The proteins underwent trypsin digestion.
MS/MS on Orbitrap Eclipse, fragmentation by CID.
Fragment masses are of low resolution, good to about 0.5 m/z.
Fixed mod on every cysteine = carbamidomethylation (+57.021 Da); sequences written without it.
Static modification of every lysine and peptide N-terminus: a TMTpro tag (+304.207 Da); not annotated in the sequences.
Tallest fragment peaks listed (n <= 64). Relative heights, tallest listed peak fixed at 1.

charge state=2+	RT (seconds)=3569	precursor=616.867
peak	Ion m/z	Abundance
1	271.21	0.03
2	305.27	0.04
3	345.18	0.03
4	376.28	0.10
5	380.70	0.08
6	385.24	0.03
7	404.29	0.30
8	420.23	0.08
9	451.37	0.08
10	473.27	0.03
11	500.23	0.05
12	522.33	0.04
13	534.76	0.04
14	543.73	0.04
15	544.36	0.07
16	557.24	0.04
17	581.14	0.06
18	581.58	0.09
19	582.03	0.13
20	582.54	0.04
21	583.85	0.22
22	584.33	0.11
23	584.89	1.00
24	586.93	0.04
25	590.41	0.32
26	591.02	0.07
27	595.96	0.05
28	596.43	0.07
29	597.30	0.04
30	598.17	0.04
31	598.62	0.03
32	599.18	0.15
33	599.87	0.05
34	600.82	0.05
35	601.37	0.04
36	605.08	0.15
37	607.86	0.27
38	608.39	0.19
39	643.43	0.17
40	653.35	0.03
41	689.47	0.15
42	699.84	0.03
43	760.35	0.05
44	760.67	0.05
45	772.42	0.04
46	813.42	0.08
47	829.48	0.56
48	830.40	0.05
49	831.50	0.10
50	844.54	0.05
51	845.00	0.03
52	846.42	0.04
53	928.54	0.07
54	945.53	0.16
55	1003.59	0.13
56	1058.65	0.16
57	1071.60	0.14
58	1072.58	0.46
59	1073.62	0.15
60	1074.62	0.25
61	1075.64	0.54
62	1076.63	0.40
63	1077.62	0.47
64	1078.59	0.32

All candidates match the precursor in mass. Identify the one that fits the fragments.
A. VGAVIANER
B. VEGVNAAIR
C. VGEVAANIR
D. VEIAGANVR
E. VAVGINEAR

Choice C (VGEVAANIR).

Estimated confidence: 0.99
Peak labels: y4 = 473.27, y5 = 544.36, y6 = 643.43, y7 = 772.42, y8 = 829.48, b1 = 404.29, b3 = 590.41, b4 = 689.47, b5 = 760.35, b6 = 831.50, b7 = 945.53, b8 = 1058.65, y2-17 = 271.21, y3-17 = 385.24, b6-18 = 813.42, b7-17 = 928.54, a1 = 376.28, precursor-18^2 = 607.86, y8 iso1 = 830.40